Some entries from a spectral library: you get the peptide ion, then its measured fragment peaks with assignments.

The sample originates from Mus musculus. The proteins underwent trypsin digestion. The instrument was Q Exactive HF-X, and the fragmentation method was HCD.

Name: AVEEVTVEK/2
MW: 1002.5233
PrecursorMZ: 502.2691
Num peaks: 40
70.066 20
72.081 43 immonium V
74.061 3 immonium T
84.045 9 immonium E-H2O
84.081 43 immonium K-NH3
86.097 30
110.072 15
129.102 34 y1-H2O
143.118 100 a2
147.113 22 y1
171.113 35 b2
175.119 13
201.123 16 int(VT)
242.150 9
258.144 7 y2-H2O
260.197 8
276.155 11 y2
299.061 9
312.155 4
355.235 4
358.160 4 int(VEE)
375.225 7 y3
387.189 4
395.700 4
441.197 7
474.307 7
476.272 11 y4
483.329 7
484.320 15
485.312 7
575.341 7 y5
644.351 2
645.366 2
704.384 9 y6
757.402 1
772.459 2
804.405 2
815.419 4 y7-H2O
816.408 2
833.425 22 y7
Chance of being right: 0.99

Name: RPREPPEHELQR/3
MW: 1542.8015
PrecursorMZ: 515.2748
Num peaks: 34
110.072 51 immonium H
112.087 20 immonium R-NH3
129.102 39
147.113 19
157.109 20 y1-H2O
175.119 86 y1
205.635 15 b3(2+)
242.150 11 int(LQ)
256.159 44
270.156 63 b4(2+)
301.129 27
310.171 6 b5-NH3(2+)
341.685 25 y5(2+)
376.854 8
410.262 18 b3
416.261 31 y3
431.730 16 b7(2+)
495.594 30
509.599 100 precursor-NH3(3+)
621.321 17 b10(2+)
682.363 38 y5
685.355 22 b11(2+)
685.850 24 y11-NH3(2+)
694.358 44 y11(2+)
734.374 8
742.886 45
787.435 7
811.406 12 y6
831.398 5
845.429 11 b7-NH3
908.454 13 y7
1005.510 49 y8
1102.667 5
1134.565 4
Chance of being right: 0.99

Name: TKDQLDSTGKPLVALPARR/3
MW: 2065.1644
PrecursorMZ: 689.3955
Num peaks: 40
147.113 37
154.098 31
155.081 38
172.108 27
175.119 65 y1
191.118 62
200.104 16
219.113 55
230.150 31 b2
242.150 10
244.093 11
297.120 20
314.112 19
315.130 15
332.122 17
332.194 22
333.214 15
345.179 15 b3
413.182 17
496.822 15 y9(2+)
499.311 17 y4
549.764 10
589.386 11 y11(2+)
592.269 20
683.423 59 y6
697.876 60
740.933 63 y14(2+)
753.394 29
796.324 28
797.473 37 y15(2+)
813.128 60
813.379 65
867.350 39
867.929 42
919.020 100 y17(2+)
973.112 36
1002.117 13
1025.797 13
1033.789 13
1098.547 11
Chance of being right: 0.99